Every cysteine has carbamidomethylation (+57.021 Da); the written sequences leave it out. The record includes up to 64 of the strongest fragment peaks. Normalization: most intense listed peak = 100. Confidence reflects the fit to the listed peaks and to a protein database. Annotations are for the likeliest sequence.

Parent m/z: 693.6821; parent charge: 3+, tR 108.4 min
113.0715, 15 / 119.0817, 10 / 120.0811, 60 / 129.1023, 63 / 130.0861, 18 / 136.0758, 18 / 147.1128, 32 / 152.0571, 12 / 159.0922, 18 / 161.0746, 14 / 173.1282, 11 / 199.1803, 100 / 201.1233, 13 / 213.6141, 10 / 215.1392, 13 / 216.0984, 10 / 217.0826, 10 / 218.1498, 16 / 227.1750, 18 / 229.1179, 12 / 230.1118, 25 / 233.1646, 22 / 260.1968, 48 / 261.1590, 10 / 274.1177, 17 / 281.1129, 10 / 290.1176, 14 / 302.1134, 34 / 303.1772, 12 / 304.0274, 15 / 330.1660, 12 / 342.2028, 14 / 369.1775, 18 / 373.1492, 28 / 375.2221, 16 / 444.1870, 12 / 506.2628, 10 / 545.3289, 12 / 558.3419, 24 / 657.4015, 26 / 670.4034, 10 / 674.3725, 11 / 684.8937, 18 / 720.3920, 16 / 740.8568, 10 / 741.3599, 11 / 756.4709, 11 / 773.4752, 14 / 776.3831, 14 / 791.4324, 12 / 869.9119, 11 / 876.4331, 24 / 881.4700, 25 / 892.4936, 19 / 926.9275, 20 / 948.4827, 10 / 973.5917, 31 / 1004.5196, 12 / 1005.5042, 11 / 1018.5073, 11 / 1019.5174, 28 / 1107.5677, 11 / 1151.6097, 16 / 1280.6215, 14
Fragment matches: 147.1128 (y1 +K), 260.1968 (y2 +L), 375.2221 (y3 +D), 545.3289 (y5 +GI), 674.3725 (y6 +E), 876.4331 (y8 +SD), 1004.5196 (y9 +K), 1151.6097 (y10 +F), 1280.6215 (y11 +E), 740.8568 (y13(2+) +AE), 776.3831 (y14(2+) +A), 926.9275 (y16(2+) +DW), 227.1750 (b2 +II), 342.2028 (b3 +D), 129.1023 (y1-H2O), 130.0861 (y1-NH3), 199.1803 (a2), 373.1492 (int. DWA), 444.1870 (int. DWAA), 120.0811 (immonium F), 159.0922 (immonium W), 741.3599 (y13(2+) 13C)
Sequences that fit:
#1 IIDWAAEEFKSDEGIDLK (confidence 0.99)
Mods: none
Formula: C94H143N21O32
Monoisotopic mass: 2078.0208 Da
Share of listed intensity explained: 47%
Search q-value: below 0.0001
Order not shown by the fragments: A6-E7, S11-D12, G14-I15

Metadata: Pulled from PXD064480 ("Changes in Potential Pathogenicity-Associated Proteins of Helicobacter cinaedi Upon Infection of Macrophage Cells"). Source species: Helicobacter cinaedi CCUG 18818 = ATCC BAA-847. Sample conditions: strain: ATCC BAA-847. Proteolysis was carried out with trypsin. Source instrument: Q Exactive HF.